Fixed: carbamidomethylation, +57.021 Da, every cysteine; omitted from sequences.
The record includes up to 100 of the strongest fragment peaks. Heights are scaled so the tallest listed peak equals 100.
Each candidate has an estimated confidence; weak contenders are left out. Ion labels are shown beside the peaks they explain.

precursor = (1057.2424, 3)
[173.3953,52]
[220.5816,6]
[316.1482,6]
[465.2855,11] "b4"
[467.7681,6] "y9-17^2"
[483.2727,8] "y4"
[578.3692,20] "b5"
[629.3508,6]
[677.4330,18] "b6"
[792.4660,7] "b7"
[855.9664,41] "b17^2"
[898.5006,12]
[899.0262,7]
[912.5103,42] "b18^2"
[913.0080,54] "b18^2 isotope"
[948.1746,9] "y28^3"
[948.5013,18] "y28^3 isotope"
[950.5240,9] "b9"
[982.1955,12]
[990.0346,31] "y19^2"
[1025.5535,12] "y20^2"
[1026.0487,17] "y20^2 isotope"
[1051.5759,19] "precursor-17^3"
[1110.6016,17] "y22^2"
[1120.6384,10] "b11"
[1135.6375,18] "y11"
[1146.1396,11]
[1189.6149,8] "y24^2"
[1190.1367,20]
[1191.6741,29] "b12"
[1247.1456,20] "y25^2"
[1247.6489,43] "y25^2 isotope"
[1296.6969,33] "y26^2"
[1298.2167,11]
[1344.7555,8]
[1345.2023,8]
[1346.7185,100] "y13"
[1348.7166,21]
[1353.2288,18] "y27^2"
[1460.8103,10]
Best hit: LLTHLVDSAGLAPGVEHLPNPSVIAANPPNR - 0.90
Modifications: none
Molecular formula: C141H229N41O42
Monoisotopic mass: 3168.7044 Da
Share of listed intensity explained: 77%
Bond coverage: 12 of 30
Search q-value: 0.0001
Protein: NAD-specific glutamate dehydrogenase (gdhB, A0A0D8FYP6)
Protein's organism: Ferrimicrobium acidiphilum
Residues the ladder does not order: L1-T3, S8-A9, G10-L11, P13-H17, P19-N20, P21-N27, P28-R31

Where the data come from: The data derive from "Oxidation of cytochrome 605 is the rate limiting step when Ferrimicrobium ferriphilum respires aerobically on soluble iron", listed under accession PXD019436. Taxonomy: Ferrimicrobium acidiphilum DSM 19497. Sample conditions: run type: fraction series; strain: DSM 19497; material: cells; fraction: basic reverse phase fraction 04. Protease used: trypsin. Fragment spectra were generated by HCD and measured on Orbitrap Fusion.